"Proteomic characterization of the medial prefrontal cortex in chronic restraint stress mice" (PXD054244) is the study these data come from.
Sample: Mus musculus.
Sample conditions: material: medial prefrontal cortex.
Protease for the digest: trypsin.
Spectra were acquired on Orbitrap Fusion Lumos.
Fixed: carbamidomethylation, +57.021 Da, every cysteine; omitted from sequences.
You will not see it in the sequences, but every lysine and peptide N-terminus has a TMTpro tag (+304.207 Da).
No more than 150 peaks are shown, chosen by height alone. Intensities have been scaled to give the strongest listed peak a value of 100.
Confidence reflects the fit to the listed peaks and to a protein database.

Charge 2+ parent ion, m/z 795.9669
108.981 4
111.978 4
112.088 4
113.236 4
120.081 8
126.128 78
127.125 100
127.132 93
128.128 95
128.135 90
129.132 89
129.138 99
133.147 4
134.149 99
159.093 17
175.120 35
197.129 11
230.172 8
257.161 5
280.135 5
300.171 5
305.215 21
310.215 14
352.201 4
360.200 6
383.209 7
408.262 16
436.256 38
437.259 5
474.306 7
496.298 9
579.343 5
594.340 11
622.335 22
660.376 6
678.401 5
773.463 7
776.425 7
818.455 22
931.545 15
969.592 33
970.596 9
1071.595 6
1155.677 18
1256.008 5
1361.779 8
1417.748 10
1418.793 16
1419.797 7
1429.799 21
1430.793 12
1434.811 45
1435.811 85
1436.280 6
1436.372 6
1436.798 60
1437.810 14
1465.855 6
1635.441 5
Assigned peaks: y1 +R = 175.120, y4 +TVV = 474.306, y5 +W = 660.376, y6 +L = 773.463, y8 +PV = 969.592, y9 +W = 1155.677, b1 +M = 436.256, b2 +W = 622.335, b4 +PV = 818.455, b5 +L = 931.545, y2-NH3 = 257.161, a1 = 408.262, a2 = 594.340, internal-PV = 197.129, internal-LW = 300.171, internal-PVL = 310.215, internal-WPV = 383.209, imm R-NH3 = 112.088, imm W = 159.093, cleaved tag = 305.215, reporter ion = 126.128, reporter ion = 127.125, reporter ion = 127.132, reporter ion = 128.128, reporter ion = 128.135, reporter ion = 129.132, reporter ion = 129.138, reporter ion = 133.147, reporter ion = 134.149, b1 isotope = 437.259, y8 isotope = 970.596
ID: MWPVLWTVVR, high, 99%
Formula: C71[13C]7H120N16[15N]2O15S
Calculated monoisotopic mass: 1589.9077 Da
Explained intensity: 74%
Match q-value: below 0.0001
From protein: Small integral membrane protein 12 (Smim12, Q78RX3)
Residues: 1-10
Species: Mus musculus